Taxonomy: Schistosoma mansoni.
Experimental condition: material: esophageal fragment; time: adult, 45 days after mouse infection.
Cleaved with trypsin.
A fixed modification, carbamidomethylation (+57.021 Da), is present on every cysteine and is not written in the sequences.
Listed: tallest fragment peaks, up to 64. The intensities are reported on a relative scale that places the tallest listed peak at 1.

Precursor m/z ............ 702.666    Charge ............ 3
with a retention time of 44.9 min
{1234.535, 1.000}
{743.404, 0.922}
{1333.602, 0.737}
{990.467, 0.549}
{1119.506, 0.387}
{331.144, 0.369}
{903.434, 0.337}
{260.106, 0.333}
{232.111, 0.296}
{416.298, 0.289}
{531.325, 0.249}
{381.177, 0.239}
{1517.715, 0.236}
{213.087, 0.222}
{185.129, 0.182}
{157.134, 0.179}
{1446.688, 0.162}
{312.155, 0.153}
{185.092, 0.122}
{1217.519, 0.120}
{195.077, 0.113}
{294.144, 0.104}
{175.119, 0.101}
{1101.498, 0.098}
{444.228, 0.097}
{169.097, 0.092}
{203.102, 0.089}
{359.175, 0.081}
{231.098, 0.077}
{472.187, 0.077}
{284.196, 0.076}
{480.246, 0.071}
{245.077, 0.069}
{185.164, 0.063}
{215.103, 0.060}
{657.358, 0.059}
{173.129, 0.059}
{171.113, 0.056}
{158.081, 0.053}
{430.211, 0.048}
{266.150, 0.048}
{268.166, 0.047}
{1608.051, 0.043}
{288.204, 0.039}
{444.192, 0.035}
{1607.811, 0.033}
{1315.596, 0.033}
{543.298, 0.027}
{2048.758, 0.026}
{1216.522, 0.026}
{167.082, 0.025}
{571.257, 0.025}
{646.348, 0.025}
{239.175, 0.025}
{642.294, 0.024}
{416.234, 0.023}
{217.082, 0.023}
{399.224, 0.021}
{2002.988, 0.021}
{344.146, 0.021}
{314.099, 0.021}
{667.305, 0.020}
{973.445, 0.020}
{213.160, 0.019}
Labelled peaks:
| m/z | ion |
|---|---|
| 175.119 | y1 |
| 288.204 | y2 |
| 416.298 | y3 |
| 531.325 | y4 |
| 646.348 | y5 |
| 743.404 | y6 |
| 903.434 | y7 |
| 990.467 | y8 |
| 1119.506 | y9 |
| 1234.535 | y10 |
| 1333.602 | y11 |
| 667.305 | y11++ |
| 1446.688 | y12 |
| 1517.715 | y13 |
| 231.098 | b2 |
| 973.445 | y8-NH3 |
| 1101.498 | y9-H2O |
| 1216.522 | y10-H2O |
| 1217.519 | y10-NH3 |
| 1315.596 | y11-H2O |
| 213.087 | b2-H2O |
| 312.155 | b3-H2O |
| 472.187 | b4-H2O |
| 571.257 | b5-H2O |
| 642.294 | b6-H2O |
| 203.102 | a2 |
| 157.134 | int. AI-CO |
| 171.113 | int. VA |
| 185.129 | int. AI |
| 185.164 | int. IV-CO |
| 213.160 | int. IV |
| 215.103 | int. VD |
| 217.082 | int. ES |
| 232.111 | int. VC-CO |
| 245.077 | int. DE |
| 260.106 | int. VC |
| 284.196 | int. VAI |
| 331.144 | int. CVA |
| 344.146 | int. VDE |
| 359.175 | int. VCV |
| 399.224 | int. AIVD |
| 430.211 | int. VCVA |
| 444.228 | int. CVAI |
First choice: ETVCVAIVDESCPDDKIR
Confidence: 99%
PTMs: only the fixed ones
Molecular formula: C86H144N24O33S2
Theoretical neutral mass: 2104.9769 Da
Intensity explained: 86%
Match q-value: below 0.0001
Order taken from the database: E1-T2, V3-V5